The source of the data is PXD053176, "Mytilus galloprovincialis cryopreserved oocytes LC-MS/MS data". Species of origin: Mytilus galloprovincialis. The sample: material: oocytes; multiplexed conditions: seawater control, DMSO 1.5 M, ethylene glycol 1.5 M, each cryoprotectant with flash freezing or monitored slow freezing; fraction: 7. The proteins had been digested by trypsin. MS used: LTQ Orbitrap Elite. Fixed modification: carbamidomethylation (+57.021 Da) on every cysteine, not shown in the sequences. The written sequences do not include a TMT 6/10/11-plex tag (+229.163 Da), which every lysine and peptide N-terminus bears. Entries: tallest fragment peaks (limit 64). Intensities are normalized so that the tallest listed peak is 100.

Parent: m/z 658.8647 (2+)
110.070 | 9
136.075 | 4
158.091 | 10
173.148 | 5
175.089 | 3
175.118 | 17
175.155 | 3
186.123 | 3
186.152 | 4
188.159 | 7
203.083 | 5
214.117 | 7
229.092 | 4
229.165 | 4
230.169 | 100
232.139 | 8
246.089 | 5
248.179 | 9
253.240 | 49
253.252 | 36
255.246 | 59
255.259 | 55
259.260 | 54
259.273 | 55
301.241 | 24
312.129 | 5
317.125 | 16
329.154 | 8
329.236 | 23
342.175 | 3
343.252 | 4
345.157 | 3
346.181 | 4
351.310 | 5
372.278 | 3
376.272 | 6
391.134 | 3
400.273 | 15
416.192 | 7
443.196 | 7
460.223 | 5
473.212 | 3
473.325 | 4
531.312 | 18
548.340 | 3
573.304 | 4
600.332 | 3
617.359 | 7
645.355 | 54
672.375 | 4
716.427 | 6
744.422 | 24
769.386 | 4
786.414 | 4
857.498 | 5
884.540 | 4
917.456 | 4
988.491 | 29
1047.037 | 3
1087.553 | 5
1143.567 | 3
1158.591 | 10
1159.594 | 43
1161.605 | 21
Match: VAMNVLNNGR [confident]
Molecular formula: C52[13C]4H98N17[15N]O16S; Calculated monoisotopic mass: 1315.7233 Da; Mass error: -6.4 ppm; Intensity explained: 45%; Protein: Very long-chain specific acyl-CoA dehydrogenase, mitochondrial (MGAL_10B037094, A0A8B6BWA9); Residues: 168-177; Measured neutral mass: 1315.715 Da; Residues the ladder does not order: none
Assigned peaks:
230.17,tag ion
645.36,b4
988.49,y9
301.24,a1
744.42,b5
329.24,b1
531.31,b3
175.12,y1
317.13,internal AMN
400.27,b2
158.09,y1-NH3
329.15,y3-NH3
232.14,y2
416.19,internal AMNV
617.36,a4
443.20,y4-NH3
716.43,a5
857.50,b6
460.22,y4
917.46,y8
346.18,y3
672.38,y6
786.41,y7
769.39,y7-NH3
573.30,y5
372.28,a2
345.16,internal MNV
342.18,internal LNN